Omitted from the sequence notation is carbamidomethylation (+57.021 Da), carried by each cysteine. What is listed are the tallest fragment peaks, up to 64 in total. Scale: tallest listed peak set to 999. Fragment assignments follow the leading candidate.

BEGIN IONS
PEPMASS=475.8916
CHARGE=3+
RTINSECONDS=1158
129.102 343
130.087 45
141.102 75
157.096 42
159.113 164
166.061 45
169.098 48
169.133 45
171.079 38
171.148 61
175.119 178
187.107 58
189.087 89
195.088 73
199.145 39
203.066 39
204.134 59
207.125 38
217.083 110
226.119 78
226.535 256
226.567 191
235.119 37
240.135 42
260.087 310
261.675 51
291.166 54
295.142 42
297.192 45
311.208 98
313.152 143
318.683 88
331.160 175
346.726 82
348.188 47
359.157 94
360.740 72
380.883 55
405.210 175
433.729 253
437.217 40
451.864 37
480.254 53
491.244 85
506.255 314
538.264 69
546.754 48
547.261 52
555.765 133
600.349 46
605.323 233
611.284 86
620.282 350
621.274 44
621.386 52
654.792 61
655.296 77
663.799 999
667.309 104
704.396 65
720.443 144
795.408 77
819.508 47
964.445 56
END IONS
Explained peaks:
y1 +R 175.119
y4 +GFT 480.254
y5²⁺ +R 318.683
y7²⁺ +TE 433.729
y8²⁺ +D 491.244
y9²⁺ +E 555.765
y10²⁺ +E 620.282
y11²⁺ +S 663.799
b2 +VS 187.107
y8-NH3 964.445
y9-H2O²⁺ 546.754
y10-H2O²⁺ 611.284
y11-H2O²⁺ 654.792
y11-NH3²⁺ 655.296
b2-H2O 169.098
a2 159.113
y9-H2O²⁺ isotope 547.261
Best hit: VSEEDTERGFTR (firm)
Mods: none
Precursor error: -0.2 ppm
Explained intensity: 38%
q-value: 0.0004
Source protein: TauD/TfdA-like domain-containing protein (FOMPIDRAFT_1026099, S8DQ07)
Residues: 138-149
Observed mass: 1424.653 Da
Residues the ladder does not order: T6-E7, G9-T11

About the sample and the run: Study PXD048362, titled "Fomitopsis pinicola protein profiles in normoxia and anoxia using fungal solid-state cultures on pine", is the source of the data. Organism: Fomitopsis pinicola. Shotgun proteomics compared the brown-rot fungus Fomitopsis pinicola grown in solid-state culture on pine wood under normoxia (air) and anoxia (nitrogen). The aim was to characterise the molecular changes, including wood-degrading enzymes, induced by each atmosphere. The digest was prepared with trypsin. The peptides were measured on Orbitrap Exploris 480.